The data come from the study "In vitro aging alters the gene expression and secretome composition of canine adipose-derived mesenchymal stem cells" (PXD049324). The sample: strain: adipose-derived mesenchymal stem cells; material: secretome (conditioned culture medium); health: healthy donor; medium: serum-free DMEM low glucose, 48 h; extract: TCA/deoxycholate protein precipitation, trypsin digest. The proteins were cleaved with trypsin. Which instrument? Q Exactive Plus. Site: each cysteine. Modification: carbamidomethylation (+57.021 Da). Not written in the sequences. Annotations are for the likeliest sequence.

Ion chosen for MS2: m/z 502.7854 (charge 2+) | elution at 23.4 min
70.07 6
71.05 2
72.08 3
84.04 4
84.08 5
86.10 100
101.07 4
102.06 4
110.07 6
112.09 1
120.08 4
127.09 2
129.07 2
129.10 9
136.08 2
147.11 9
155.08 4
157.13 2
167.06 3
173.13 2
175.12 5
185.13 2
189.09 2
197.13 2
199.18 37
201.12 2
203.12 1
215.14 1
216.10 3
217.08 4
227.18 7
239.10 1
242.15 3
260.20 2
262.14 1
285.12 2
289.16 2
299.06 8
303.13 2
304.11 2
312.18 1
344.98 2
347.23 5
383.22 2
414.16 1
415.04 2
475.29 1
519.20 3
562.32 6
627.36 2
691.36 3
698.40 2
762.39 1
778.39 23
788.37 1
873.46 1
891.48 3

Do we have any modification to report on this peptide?
None.

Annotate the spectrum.
147.11 -> y1 +K, 260.20 -> y2 +I, 347.23 -> y3 +S, 475.29 -> y4 +Q, 562.32 -> y5 +S, 691.36 -> y6 +E, 778.39 -> y7 +S, 891.48 -> y8 +L, 227.18 -> b2 +LL, 129.10 -> y1-H2O, 873.46 -> y8-H2O, 199.18 -> a2, 173.13 -> int(LS-CO), 189.09 -> int(SE-CO), 201.12 -> int(LS), 216.10 -> int(SQ), 217.08 -> int(SE), 285.12 -> int(SQS-H2O), 303.13 -> int(SQS), 304.11 -> int(SES), 84.04 -> Imm-E-H2O, 84.08 -> Imm-K-NH3, 86.10 -> Imm-L/I, 101.07 -> Imm-Q, 102.06 -> Imm-E

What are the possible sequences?
1. LLSESQSIK | confident, 99%

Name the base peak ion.
m/z: 86.10 | Ion: Imm-L/I | Description: the immonium ion of leucine or isoleucine

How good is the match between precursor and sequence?
The theoretical value, m/z 502.7848, yields a relative error of +1.3 ppm.

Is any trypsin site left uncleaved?
None were missed.